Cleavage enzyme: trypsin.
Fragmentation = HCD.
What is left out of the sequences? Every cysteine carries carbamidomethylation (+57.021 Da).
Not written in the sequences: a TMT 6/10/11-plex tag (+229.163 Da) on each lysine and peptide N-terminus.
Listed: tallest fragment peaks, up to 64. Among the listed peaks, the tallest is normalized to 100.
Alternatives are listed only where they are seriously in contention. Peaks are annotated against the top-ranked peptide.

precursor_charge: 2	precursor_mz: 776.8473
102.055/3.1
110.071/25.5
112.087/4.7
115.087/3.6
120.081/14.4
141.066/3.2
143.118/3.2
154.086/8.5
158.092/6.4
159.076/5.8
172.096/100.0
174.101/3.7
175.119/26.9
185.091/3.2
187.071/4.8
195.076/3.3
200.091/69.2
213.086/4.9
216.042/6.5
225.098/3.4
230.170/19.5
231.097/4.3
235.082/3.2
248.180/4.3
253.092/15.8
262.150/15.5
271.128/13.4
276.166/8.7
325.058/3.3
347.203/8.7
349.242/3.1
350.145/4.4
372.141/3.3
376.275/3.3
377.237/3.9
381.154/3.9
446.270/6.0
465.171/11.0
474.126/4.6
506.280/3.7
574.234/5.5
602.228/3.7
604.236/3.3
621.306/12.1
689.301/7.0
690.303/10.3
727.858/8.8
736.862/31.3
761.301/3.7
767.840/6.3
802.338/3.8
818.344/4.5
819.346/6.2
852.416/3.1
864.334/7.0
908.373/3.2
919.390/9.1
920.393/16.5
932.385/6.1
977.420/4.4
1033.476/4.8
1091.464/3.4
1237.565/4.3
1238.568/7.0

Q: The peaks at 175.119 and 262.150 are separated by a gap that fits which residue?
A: Taking the difference yields 87.031, in agreement with serine (S), residue mass 87.032.

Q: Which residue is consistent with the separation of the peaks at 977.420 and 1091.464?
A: The step is 114.044; asparagine (N) has residue mass 114.043 and matches it.

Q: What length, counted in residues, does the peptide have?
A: Number of residues: 10.

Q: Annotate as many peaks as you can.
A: 102.055: imm. E, 112.087: imm. R-17, 120.081: imm. F, 158.092: y1-17, 175.119: y1, 216.042: imm. Y(ph), 230.170: intact tag, 262.150: y2, 349.242: a1, 377.237: b1, 506.280: b2, 621.306: b3, 727.858: prec-98^2, 767.840: prec-18^2, 864.334: b4, 932.385: y7, 977.420: b5, 1091.464: b6

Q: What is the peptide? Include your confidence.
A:
#1 FEDY(+79.97)LNAESR - 0.99